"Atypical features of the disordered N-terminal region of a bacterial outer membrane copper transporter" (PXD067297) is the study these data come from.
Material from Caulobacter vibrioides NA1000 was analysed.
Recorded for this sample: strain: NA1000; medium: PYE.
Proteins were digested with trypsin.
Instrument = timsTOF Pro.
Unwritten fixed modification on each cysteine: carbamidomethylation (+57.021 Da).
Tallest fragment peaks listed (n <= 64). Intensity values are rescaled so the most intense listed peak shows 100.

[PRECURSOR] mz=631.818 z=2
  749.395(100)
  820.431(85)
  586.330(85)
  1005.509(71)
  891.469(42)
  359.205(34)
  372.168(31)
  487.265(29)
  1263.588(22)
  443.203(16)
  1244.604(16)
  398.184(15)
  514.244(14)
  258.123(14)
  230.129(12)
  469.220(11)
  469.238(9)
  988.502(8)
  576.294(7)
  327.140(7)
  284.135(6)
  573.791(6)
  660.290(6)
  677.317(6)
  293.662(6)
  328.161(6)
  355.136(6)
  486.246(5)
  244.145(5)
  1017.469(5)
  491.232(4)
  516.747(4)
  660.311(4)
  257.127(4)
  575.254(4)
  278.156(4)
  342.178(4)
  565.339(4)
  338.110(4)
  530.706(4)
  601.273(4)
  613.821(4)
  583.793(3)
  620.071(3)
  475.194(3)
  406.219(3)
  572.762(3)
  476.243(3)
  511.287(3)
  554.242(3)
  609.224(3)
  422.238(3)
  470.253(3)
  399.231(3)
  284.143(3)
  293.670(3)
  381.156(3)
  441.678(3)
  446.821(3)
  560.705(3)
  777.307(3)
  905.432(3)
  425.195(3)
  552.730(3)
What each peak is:
359.205  y(3) +PSR
487.265  y(4) +Q
586.330  y(5) +V
293.670  y(5)^2
749.395  y(6) +Y
820.431  y(7) +A
891.469  y(8) +A
1005.509  y(9) +N
258.123  b(2) +AW
372.168  b(3) +N
443.203  b(4) +A
514.244  b(5) +A
677.317  b(6) +Y
244.145  y(2)-H2O
342.178  y(3)-NH3
988.502  y(9)-NH3
355.136  b(3)-NH3
425.195  b(4)-H2O
660.290  b(6)-NH3
230.129  a(2)
486.246  a(5)
257.127  internal-NAA
Possible sequences:
1) AWNAAYVQPSR - secure, 99%
Mods: none; Molecular formula: C57H83N17O16; Calculated monoisotopic mass: 1261.6204 Da; Matched intensity: 73%; Backbone bonds with an ion: 7 of 10; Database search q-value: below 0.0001; From protein: Glycine--tRNA ligase alpha subunit (glyQ, B8H516); Position in protein: 53-63; Taxon: Caulobacter vibrioides; Measured neutral mass: 1261.621 Da